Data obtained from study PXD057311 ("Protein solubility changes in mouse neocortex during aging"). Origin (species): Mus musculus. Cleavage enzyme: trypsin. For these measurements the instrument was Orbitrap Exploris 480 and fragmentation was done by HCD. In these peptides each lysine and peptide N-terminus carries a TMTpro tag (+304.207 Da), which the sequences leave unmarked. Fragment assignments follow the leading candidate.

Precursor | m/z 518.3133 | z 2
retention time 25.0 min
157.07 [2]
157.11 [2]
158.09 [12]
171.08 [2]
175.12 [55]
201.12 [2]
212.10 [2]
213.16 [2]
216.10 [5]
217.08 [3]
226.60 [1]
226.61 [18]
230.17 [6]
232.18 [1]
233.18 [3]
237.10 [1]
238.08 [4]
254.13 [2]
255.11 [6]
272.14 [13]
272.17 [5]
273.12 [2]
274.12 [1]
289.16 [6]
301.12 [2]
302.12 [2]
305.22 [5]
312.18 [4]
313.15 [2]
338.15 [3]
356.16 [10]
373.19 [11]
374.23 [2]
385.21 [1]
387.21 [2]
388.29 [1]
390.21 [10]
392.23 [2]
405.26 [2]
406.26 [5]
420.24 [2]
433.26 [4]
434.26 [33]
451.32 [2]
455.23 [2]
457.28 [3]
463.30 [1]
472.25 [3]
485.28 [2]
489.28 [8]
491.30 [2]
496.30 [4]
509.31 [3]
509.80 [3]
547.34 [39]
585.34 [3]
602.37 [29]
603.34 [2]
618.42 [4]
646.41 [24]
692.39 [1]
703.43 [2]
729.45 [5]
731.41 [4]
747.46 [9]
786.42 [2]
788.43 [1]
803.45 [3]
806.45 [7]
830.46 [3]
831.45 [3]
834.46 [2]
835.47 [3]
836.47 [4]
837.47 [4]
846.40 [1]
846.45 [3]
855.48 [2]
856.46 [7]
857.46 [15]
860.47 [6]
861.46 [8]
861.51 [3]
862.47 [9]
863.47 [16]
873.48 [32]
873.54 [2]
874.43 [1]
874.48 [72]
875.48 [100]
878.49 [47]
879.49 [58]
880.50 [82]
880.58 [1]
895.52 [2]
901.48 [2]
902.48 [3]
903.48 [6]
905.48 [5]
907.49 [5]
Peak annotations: b2 = 547.34 | b1 = 434.26 | y6 = 602.37 | b3 = 646.41 | y4-17 = 373.19 | y4 = 390.21 | y5 = 489.28 | cleaved tag = 305.22 | a1 = 406.26 | a3 = 618.42 | y6-17 = 585.34 | precursor-18^2 = 509.31 | precursor-17^2 = 509.80 | y5-17 = 472.25 | b6-17^2 = 457.28 | b4 = 703.43
Proposed sequence: ELVGRAS
Estimated probability: 0.75